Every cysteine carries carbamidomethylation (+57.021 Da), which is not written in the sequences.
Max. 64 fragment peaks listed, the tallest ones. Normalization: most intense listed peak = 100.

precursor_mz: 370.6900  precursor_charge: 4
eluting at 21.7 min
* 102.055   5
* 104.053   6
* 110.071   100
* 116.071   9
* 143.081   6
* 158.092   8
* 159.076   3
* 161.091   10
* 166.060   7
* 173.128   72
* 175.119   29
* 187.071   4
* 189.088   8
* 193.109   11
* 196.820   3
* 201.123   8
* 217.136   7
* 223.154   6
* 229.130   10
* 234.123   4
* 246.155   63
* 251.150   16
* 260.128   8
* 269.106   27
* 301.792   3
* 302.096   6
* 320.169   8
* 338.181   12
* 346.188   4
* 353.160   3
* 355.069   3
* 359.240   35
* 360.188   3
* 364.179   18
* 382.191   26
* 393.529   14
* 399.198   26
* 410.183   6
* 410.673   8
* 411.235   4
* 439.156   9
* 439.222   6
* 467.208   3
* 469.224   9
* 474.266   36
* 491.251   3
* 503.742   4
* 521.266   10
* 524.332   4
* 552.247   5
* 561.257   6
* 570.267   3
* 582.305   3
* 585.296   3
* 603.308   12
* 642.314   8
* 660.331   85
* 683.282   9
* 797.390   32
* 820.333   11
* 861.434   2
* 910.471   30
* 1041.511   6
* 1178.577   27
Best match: TSLHMIHGEDIAR (prob. 0.99)
Formula: C62H102N20O20S
Calculated monoisotopic mass: 1478.7300 Da
Precursor mass error: +0.6 ppm
Cleavages seen: 11 of 12
Protein's organism: Sordaria macrospora
Precursor neutral mass: 1478.731 Da
Peak annotations: {"175.119": "y1", "246.155": "y2", "359.240": "y3", "474.266": "y4", "603.308": "y5", "660.331": "y6", "797.390": "y7", "399.198": "y7²⁺", "910.471": "y8", "1041.511": "y9", "521.266": "y9²⁺", "1178.577": "y10", "393.529": "y10³⁺", "189.088": "b2", "570.267": "b5", "503.742": "b9²⁺", "561.257": "b10²⁺", "158.092": "y1-NH3", "229.130": "y2-NH3", "585.296": "y5-H2O", "642.314": "y6-H2O", "552.247": "b10-H2O²⁺", "161.091": "a2", "159.076": "internal GE-CO", "173.128": "internal SL-CO", "187.071": "internal GE", "201.123": "internal SL", "223.154": "internal LH-CO", "251.150": "internal LH", "269.106": "internal HM", "302.096": "internal GED", "320.169": "internal SLH-H2O", "338.181": "internal SLH", "382.191": "internal LHM", "439.156": "internal HGED", "469.224": "internal SLHM", "102.055": "immonium E", "104.053": "immonium M", "110.071": "immonium H"}

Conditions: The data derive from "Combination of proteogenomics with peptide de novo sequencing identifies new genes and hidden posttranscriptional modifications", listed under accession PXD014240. The sample derives from Sordaria macrospora. Sample details: strain: R19027 (wild type); genotype: wild type; genome: PRJNA391581; material: mycelium; time: 7 days; medium: BMM liquid medium; method: trypsin digestion, pH 8. Peptides were generated by digestion with trypsin.